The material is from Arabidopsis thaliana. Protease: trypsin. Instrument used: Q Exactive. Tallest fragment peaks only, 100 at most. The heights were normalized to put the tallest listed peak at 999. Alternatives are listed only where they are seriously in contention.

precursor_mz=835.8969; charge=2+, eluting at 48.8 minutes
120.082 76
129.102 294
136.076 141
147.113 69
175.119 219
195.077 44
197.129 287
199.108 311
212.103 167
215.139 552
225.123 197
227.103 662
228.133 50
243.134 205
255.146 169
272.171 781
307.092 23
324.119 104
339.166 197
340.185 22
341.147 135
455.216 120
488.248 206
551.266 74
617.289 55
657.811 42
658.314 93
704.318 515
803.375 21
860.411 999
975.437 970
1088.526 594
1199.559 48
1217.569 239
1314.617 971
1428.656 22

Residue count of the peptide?
15 residues.

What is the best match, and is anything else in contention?
ELNPEIDGVSESEPR 0.99

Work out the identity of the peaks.
175.12 is y1; 199.11 is int(PE-CO); 212.10 is int(NP); 215.14 is a2; 225.12 is b2-H2O; 227.10 is int(PE); 228.13 is int(LN); 243.13 is b2; 255.15 is y2-NH3; 272.17 is y2; 339.17 is b3-H2O; 340.19 is int(PEI); 341.15 is int(NPE); 455.22 is int(PEID); 488.25 is y4; 617.29 is y5; 657.81 is y12^2; 704.32 is y6; 860.41 is y8; 975.44 is y9; 1088.53 is y10; 1199.56 is y11-H2O; 1217.57 is y11; 1314.62 is y12; 1428.66 is y13